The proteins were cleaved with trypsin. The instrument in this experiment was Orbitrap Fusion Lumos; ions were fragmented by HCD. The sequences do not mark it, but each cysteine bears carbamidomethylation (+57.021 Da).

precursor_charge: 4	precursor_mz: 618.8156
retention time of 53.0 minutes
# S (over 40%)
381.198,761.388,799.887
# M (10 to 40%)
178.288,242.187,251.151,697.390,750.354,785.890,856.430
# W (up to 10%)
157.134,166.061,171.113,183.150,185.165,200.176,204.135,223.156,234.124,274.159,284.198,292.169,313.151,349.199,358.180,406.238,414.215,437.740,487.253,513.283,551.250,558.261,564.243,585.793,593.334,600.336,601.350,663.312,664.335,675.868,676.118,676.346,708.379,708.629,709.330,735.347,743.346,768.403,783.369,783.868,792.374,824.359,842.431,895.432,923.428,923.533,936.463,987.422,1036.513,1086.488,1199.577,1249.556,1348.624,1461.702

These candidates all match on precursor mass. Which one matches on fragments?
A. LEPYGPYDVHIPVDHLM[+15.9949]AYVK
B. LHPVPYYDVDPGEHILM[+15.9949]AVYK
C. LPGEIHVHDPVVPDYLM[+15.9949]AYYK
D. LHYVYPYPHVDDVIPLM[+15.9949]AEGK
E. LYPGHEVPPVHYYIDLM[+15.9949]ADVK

D, i.e. LHYVYPYPHVDDVIPLM[+15.9949]AEGK.

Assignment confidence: 99%
Ions assigned:
204.135: y2
551.250: y5
664.335: y6
761.388: y7
381.198: y7++
437.740: y8++
251.151: b2
414.215: b3
513.283: b4
676.346: b5
936.463: b7
585.793: b9++
750.354: b12++
799.887: b13++
856.430: b14++
487.253: y5-CH4SO
600.336: y6-CH4SO
697.390: y7-CH4SO
349.199: y7-CH4SO++
223.156: a2
358.180: int. PLM[+15.9949]
558.261: int. PLM[+15.9949]AE
564.243: int. PHVDD
663.312: int. PHVDDV
709.330: int. PYPHVD